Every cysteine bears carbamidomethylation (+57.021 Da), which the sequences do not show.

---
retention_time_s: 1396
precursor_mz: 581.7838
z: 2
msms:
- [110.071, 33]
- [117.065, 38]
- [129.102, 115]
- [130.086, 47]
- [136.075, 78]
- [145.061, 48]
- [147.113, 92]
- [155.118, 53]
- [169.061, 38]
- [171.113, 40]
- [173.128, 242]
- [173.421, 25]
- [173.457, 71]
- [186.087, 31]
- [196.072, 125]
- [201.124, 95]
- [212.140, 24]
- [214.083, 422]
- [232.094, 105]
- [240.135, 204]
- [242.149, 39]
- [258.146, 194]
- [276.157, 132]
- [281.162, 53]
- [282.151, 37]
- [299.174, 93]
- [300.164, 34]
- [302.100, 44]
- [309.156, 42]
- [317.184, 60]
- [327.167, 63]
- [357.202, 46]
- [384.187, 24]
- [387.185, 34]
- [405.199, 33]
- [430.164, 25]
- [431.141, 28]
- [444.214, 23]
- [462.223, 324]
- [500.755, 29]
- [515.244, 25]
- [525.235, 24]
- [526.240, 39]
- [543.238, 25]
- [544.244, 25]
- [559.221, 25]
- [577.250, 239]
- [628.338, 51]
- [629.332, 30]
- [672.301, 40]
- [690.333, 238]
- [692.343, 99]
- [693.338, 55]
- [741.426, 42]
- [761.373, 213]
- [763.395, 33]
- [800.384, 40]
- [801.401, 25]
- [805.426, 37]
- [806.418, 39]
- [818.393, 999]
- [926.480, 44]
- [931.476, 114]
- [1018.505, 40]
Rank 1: GSSLGALN(deam)GEEK
Reliability: secure, 99%
Could also be: n/a
Modifications: deamidation on N8; Chemical formula: C47H79N13O21; Theoretical neutral mass: 1161.5513 Da; Precursor error: +1.5 ppm; Explained intensity: 70%; Cleavages seen: 10 of 11; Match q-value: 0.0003; Source protein: Elongation factor Tu (tuf, Q8R603)
Peak annotations: a2 = 117.065 | y1-H2O = 129.102 | y1-NH3 = 130.086 | b2 = 145.061 | y1 = 147.113 | int(LG) = 171.113 | int(SL-CO) = 173.128 | int(SL) = 201.124 | b3-H2O = 214.083 | b3 = 232.094 | int(LGA) = 242.149 | y2-H2O = 258.146 | y2 = 276.157 | int(N(deam)GE) = 302.100 | b4-H2O = 327.167 | b5-H2O = 384.187 | y3-H2O = 387.185 | y3 = 405.199 | int(N(deam)GEE) = 431.141 | y4-H2O = 444.214 | y4 = 462.223 | y10-H2O++ = 500.755 | y5 = 577.250 | y6 = 690.333 | y7 = 761.373 | y8-H2O = 800.384 | y8 = 818.393 | y9 = 931.476 | y10 = 1018.505

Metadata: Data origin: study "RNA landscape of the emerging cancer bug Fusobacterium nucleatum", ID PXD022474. Source organism: Fusobacterium nucleatum subsp. nucleatum ATCC 23726. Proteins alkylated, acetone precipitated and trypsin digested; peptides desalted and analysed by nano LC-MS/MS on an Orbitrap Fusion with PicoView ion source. Sample conditions: strain: ATCC 23726. The digest was prepared with trypsin. The instrument was Orbitrap Fusion, and the fragmentation method was HCD.